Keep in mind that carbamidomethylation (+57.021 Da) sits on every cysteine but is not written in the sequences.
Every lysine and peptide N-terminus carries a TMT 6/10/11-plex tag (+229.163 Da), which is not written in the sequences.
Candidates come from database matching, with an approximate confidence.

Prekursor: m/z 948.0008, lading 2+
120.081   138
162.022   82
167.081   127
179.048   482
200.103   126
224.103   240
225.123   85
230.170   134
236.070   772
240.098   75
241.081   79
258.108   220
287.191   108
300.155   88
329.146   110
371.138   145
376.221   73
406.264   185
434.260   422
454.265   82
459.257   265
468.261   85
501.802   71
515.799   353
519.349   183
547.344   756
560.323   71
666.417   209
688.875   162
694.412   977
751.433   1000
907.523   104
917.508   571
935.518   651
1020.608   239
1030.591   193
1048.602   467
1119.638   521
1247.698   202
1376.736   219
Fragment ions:
mz,ion
751.433,b5
694.412,b4
236.070,y2
547.344,b3
935.518,b7
917.508,b7-H2O
1119.638,b9
179.048,y1
1048.602,b8
434.260,b2
1020.608,a8
258.108,QE internal
1376.736,b11
666.417,a4
1247.698,b10
1030.591,b8-H2O
406.264,a2
519.349,a3
120.081,Imm-F
230.170,whole tag
200.103,AQ internal
329.146,AQE internal
287.191,b1
907.523,a7
300.155,ELG internal
240.098,QE-H2O internal
Top candidate: GFLFGPSLAQELGLGC, probability 0.99
Modified residues: only the fixed ones; Theoretical neutral mass: 1893.9862 Da; Error: +0.5 ppm; Intensity explained: 83%; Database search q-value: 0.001; Source protein: Adenine phosphoribosyltransferase (APRT, P07741); Location: 68-83; Species: Homo sapiens; Residues the ladder does not order: P6-S7, L12-L14

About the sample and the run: Sample source (organism): Homo sapiens. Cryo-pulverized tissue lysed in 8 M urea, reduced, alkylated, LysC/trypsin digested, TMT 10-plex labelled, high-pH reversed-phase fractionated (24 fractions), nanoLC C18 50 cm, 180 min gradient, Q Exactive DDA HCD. Experimental condition: material: lung tissue; clinical group: never-smoker lung adenocarcinoma without EGFR or ALK alteration; extract: tryptic peptides, high-pH reversed-phase fraction, global proteome; fraction: 24. The peptides come from proteins digested with trypsin. Spectra were recorded on Q Exactive using HCD fragmentation.